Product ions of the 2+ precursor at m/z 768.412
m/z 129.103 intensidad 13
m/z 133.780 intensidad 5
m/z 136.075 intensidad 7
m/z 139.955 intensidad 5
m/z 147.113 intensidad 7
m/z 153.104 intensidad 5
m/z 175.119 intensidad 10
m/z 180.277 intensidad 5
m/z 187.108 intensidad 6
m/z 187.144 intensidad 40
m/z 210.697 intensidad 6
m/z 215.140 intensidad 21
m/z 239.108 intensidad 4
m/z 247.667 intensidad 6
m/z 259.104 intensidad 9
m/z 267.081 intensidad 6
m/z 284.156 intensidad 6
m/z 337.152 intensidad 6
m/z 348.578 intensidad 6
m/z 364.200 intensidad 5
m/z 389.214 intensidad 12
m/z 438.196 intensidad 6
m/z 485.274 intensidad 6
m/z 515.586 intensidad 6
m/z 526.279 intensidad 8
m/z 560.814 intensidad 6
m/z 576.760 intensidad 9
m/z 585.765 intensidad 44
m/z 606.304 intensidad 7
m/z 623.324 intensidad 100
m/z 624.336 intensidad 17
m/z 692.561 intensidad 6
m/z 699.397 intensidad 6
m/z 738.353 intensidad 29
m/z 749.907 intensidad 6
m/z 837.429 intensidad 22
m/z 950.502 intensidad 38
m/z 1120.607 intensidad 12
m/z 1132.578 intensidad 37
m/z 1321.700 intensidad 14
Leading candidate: TLSNGLLVDPHNQK
Assignment confidence: very high, 99%
Modifications: none
Molecular formula: C66H110N20O22
Calculated monoisotopic mass: 1534.8104 Da
Residues whose order the peaks leave open: T1-L2, S3-N4, G5-L6, N12-Q13
Peak annotations: [(129.103, "y1-18"), (147.113, "y1"), (187.144, "a2"), (215.140, "b2"), (259.104, "internal-SNG"), (284.156, "b3-18"), (389.214, "y3"), (526.279, "y4"), (560.814, "y10^2"), (606.304, "y5-17"), (623.324, "y5"), (699.397, "b7"), (738.353, "y6"), (837.429, "y7"), (950.502, "y8"), (1120.607, "y10"), (1321.700, "y12")]

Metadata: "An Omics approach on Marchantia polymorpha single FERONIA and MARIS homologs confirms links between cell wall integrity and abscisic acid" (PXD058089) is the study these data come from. The sample comes from Marchantia polymorpha. Experimental condition: run type: fraction series; material: thallus with rhizoids; pooled conditions: Tak-1, Tak-2, Mpfer-1, Mpmri-1; extract: strong cation exchange fractionation; fraction: SCX fraction 6. Proteins were digested with trypsin. Instrument: Q Exactive Plus; fragmentation: HCD.